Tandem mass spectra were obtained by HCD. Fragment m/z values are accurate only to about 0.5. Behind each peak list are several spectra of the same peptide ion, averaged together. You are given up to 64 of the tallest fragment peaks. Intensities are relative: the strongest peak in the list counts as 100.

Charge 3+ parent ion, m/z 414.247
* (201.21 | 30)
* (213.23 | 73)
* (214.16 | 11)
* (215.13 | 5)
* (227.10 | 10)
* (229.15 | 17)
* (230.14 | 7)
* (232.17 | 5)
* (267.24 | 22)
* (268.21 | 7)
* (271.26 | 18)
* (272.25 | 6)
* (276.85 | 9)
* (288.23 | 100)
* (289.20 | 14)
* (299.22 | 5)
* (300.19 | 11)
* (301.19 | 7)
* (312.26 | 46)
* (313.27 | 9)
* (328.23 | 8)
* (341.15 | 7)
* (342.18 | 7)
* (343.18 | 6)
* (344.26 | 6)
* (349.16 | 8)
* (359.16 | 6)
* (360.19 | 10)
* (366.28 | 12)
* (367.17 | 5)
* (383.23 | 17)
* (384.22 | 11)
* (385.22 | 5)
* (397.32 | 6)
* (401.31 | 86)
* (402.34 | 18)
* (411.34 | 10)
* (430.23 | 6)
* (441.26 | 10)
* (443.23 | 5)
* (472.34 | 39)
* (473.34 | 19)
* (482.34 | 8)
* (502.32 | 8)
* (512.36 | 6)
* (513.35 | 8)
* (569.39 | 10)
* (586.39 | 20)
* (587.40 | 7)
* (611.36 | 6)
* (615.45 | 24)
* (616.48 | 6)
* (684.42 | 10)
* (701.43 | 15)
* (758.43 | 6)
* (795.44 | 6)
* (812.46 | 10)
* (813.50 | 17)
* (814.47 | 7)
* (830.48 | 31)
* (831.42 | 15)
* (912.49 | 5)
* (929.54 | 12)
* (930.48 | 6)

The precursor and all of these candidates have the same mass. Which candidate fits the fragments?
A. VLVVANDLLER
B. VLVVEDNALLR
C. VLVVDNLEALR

The answer is VLVVEDNALLR, option B. The b and y ion matches total 6 for A, 11 for B and 8 for C.

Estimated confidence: 0.99
Explained peaks: y3++ (201.21) | b2 (213.23) | y2 (288.23) | b3 (312.26) | b6++ (328.23) | y3 (401.31) | y3 isotope (402.34) | b4 (411.34) | y4 (472.34) | y5-NH3 (569.39) | y5 (586.39) | y5 isotope (587.40) | y6-NH3 (684.42) | y6 (701.43) | y7-H2O or a8 (812.46) | y7 (830.48) | y7 isotope (831.42) | y8-NH3 (912.49) | y8 (929.54) | y8 isotope (930.48)